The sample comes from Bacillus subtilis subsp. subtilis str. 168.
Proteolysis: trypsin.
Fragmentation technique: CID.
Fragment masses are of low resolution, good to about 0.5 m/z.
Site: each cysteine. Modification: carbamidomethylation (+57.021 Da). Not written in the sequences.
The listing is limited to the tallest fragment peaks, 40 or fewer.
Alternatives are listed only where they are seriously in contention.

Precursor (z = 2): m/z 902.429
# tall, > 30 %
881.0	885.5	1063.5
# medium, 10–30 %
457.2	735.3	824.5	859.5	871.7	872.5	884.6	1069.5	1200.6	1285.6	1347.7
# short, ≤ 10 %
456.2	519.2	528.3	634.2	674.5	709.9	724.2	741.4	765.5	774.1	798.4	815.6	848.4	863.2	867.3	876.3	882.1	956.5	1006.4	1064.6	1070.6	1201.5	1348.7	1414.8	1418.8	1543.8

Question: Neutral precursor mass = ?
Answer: It comes to 1802.843 Da, via (m/z − 1.00728) × 2.

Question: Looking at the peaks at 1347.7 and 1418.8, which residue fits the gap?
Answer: The residue mass of alanine (A) is 71.0, which matches the gap of 71.1.

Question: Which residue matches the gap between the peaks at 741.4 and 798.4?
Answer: The gap is 57.0, which matches glycine (G), residue mass 57.0.

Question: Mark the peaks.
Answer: 519.2 y(4); 634.2 y(5) +D; 735.3 y(6) +T; 848.4 y(7) +I; 1006.4 y(9) +SA; 1063.5 y(10) +G; 1200.6 y(11) +H; 1347.7 y(12) +F; 674.5 y(12)^2; 1418.8 y(13) +A; 709.9 y(13)^2; 774.1 y(14)^2 +Q; 824.5 y(15)^2 +T; 457.2 b(4); 741.4 b(6) +FH; 798.4 b(7) +G; 885.5 b(8) +S; 956.5 b(9) +A; 1069.5 b(10) +I; 1285.6 b(12) +TD; 1414.8 b(13) +E; 1543.8 b(14) +E; 815.6 y(15)-H2O^2; 724.2 b(6)-NH3; 867.3 b(8)-H2O; 1064.6 y(10) 13C; 1070.6 b(10) 13C; 1201.5 y(11) 13C; 1348.7 y(12) 13C

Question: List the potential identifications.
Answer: [Carbamyl]-LTQAFHGSAITDEENK
Posterior probability: 90%

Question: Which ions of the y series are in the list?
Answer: y4, y5, y6, y7, y9, y10, y11, y12, y13, y14 and y15.

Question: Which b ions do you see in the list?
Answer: b4, b6, b7, b8, b9, b10, b12, b13 and b14.

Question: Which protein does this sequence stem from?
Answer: UPF0173 metal-dependent hydrolase YtkL (ytkL, Q795U4), residues 103 to 118.